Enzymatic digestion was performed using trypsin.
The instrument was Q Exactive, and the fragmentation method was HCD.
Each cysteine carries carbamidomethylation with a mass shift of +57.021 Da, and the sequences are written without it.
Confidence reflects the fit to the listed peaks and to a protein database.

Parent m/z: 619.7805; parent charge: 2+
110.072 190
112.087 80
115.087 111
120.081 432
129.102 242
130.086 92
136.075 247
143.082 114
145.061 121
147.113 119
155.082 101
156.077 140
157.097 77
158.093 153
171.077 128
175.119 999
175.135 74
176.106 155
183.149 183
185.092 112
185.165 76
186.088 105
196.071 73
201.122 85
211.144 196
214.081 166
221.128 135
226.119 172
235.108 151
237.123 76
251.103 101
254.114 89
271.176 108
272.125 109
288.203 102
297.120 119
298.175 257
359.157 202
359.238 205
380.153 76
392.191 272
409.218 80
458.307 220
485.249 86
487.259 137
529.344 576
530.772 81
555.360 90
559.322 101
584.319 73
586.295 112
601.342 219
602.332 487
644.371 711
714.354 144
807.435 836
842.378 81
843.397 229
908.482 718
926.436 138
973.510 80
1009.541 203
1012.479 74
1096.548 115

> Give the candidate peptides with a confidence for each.
FTM[+15.9949]EQTFYR, probability 0.99

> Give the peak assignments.
112.087 = Imm-R-NH3, 120.081 = Imm-F, 136.075 = Imm-Y, 158.093 = y1-NH3, 175.119 = y1, 221.128 = a2, 359.157 = int EQT, 485.249 = y3, 586.295 = y4, 714.354 = y5, 843.397 = y6, 926.436 = y7-CH4SO

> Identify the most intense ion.
Identity of m/z 175.119: y1 - the last residue (R), charge 1+.

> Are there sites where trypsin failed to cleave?
Missed cleavages: none.